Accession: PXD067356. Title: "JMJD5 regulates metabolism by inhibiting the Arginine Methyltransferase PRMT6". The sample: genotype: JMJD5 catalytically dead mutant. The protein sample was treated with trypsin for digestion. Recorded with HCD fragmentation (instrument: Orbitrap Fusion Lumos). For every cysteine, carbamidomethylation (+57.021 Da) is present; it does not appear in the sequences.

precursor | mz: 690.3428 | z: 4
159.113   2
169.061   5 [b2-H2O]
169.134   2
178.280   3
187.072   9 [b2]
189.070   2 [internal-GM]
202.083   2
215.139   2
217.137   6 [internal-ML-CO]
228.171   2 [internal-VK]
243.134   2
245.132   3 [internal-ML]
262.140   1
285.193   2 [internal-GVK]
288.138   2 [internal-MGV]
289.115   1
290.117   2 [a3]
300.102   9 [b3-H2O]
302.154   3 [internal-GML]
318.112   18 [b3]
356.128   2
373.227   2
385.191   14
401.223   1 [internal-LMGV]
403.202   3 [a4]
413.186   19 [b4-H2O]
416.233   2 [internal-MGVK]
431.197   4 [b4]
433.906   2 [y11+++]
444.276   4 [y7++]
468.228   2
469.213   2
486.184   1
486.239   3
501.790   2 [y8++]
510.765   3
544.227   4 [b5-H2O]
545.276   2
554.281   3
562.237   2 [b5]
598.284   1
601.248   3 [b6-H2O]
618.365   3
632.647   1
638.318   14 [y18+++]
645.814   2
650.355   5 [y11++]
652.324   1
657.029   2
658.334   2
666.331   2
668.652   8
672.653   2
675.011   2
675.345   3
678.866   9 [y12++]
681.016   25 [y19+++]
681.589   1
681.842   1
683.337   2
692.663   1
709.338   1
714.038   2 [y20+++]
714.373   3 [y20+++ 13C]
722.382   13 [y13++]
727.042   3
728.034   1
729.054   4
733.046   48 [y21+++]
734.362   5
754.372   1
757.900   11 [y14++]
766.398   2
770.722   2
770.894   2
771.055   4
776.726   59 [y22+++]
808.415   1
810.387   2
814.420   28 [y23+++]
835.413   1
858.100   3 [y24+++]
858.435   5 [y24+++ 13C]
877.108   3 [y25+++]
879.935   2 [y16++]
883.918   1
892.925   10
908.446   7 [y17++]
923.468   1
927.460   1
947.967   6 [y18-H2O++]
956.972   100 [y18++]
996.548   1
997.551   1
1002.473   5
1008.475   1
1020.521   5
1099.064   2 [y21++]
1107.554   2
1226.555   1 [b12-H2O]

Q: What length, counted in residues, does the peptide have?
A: Peptide length = 26 residues.

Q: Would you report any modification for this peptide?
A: No modifications to list.

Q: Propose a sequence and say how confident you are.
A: EGMLMGVKPGEDASGPAEDLVRRSEK - very high, 99%

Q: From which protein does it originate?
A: Rab11 family-interacting protein 1 (RAB11FIP1, Q6WKZ4, Homo sapiens), residues 464 to 489.

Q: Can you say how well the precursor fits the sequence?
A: The expected m/z is 690.3429, making the error -0.2 ppm.